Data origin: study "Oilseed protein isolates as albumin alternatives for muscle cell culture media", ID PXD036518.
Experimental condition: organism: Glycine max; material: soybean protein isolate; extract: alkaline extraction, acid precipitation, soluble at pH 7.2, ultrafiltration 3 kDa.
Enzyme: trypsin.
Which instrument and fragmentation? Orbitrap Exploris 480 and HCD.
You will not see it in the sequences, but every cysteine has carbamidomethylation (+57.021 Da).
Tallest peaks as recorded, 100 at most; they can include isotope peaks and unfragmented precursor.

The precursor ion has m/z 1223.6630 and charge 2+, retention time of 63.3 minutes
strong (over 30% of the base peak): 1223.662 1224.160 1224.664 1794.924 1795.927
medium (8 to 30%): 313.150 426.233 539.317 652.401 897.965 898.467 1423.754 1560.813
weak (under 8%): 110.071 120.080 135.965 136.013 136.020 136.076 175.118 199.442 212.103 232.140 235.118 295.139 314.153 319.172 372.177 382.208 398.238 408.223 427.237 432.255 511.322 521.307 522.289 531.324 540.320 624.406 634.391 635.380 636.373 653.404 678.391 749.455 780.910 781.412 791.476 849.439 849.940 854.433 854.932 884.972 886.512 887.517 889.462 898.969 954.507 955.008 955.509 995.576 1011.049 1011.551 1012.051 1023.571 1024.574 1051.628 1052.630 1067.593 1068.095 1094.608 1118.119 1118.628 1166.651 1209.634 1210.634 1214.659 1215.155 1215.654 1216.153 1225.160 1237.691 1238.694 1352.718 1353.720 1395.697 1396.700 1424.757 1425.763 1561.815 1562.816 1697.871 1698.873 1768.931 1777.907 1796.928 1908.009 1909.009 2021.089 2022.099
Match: PNTILLPHHADADFLLFVLSGR 99%
Modifications: none
Molecular formula: C114H176N30O30
Calculated mass: 2445.3169 Da
Share of listed intensity explained: 97%
Bond coverage: 19 of 21
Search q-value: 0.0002
Peak annotations: y1 (175.118); y2 (232.140); y3 (319.172); y4 (432.255); y5 (531.324); y6 (678.391); y7 (791.476); y9 (1051.628); y10 (1166.651); y11 (1237.691); y12 (1352.718); y13 (1423.754); y14 (1560.813); y14(2+) (780.910); y15 (1697.871); y15(2+) (849.439); y16 (1794.924); y16(2+) (897.965); y17 (1908.009); y17(2+) (954.507); y18 (2021.089); y18(2+) (1011.049); y19(2+) (1067.593); y20(2+) (1118.119); b2 (212.103); b3 (313.150); b4 (426.233); b5 (539.317); b6 (652.401); b7 (749.455); b8 (886.512); b9 (1023.571); b10 (1094.608); b11 (1209.634); b13 (1395.697); b16 (1768.931); b16(2+) (884.972); y16-NH3 (1777.907); b3-H2O (295.139); b4-H2O (408.223); b5-H2O (521.307); b5-NH3 (522.289); b6-H2O (634.391); b6-NH3 (635.380); a4 (398.238); a5 (511.322); a6 (624.406); a9 (995.576); precursor-H2O(2+) (1214.659); precursor-NH3(2+) (1215.155); precursor(2+) (1223.662); int PH (235.118); int PHH (372.177); immonium H (110.071); immonium F (120.080); b3 isotope (314.153); b4 isotope (427.237); b5 isotope (540.320); b6 isotope (653.404); y14(2+) isotope (781.412); y15(2+) isotope (849.940); b8 isotope (887.517); y16(2+) isotope (898.467); y16(2+) 2nd isotope (898.969); y17(2+) isotope (955.008); y17(2+) 2nd isotope (955.509); y18(2+) isotope (1011.551); y18(2+) 2nd isotope (1012.051); b9 isotope (1024.574); y9 isotope (1052.630); y19(2+) isotope (1068.095); y20(2+) isotope (1118.628); b11 isotope (1210.634); precursor-NH3(2+) isotope (1215.654); precursor-NH3(2+) 2nd isotope (1216.153); precursor(2+) isotope (1224.160); precursor(2+) 2nd isotope (1224.664); precursor(2+) 3rd isotope (1225.160); y11 isotope (1238.694); y12 isotope (1353.720); b13 isotope (1396.700); y13 isotope (1424.757); y13 2nd isotope (1425.763); y14 isotope (1561.815); y14 2nd isotope (1562.816); y15 isotope (1698.873); y16 isotope (1795.927); y16 2nd isotope (1796.928); y17 isotope (1909.009); y18 isotope (2022.099)